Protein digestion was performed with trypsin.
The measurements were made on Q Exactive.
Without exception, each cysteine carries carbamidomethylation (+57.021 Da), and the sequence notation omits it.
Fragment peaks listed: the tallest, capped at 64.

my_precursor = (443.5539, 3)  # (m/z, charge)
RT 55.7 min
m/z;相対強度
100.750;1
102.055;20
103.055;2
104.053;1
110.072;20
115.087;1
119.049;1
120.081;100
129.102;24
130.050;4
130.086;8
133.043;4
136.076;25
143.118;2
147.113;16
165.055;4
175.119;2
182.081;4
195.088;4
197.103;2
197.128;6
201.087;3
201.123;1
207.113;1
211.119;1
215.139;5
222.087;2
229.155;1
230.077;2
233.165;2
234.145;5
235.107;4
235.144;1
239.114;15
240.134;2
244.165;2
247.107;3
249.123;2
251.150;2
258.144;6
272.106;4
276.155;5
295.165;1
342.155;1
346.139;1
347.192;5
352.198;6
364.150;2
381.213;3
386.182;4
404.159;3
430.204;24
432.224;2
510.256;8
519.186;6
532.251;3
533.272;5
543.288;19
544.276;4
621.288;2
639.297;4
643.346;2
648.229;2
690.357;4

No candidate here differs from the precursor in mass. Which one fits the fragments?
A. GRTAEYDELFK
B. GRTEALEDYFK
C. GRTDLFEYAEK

C (GRTDLFEYAEK).

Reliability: almost certain
Peak assignments:
- immonium E, 102.055
- immonium F, 120.081
- y1-H2O, 129.102
- y1-NH3, 130.086
- immonium Y, 136.076
- y1, 147.113
- b2-NH3, 197.103
- int. AE, 201.087
- int. YA-CO, 207.113
- int. YA, 235.107
- y2-H2O, 258.144
- y2, 276.155
- int. EYA-H2O, 346.139
- y3, 347.192
- int. EYA, 364.150
- b4, 430.204
- y4, 510.256
- b5, 543.288
- y5-H2O, 621.288
- y5, 639.297
- b6, 690.357